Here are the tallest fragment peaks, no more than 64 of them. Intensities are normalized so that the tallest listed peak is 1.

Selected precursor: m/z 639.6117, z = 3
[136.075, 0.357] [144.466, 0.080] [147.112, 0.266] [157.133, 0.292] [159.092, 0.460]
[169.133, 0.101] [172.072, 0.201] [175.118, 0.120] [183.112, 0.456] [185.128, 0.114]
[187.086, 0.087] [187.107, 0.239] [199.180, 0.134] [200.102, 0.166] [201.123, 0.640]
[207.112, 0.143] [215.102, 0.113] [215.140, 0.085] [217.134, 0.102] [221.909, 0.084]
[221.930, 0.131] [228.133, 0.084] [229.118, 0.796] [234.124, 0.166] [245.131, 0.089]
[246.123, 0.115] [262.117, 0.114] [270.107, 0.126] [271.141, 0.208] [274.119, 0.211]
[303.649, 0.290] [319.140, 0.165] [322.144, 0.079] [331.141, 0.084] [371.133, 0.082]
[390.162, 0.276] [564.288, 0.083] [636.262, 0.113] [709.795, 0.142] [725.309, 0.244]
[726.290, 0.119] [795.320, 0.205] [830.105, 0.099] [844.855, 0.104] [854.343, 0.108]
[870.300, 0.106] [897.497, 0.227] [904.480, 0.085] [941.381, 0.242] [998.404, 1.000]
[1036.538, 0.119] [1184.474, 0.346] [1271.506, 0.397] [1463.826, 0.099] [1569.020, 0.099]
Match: unidentified

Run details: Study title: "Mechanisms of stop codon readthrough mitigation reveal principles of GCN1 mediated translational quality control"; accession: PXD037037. Species in the dataset: Caenorhabditis elegans and Homo sapiens. enzyme=trypsin. The fragmentation method was HCD, and the measurements were made on Q Exactive HF.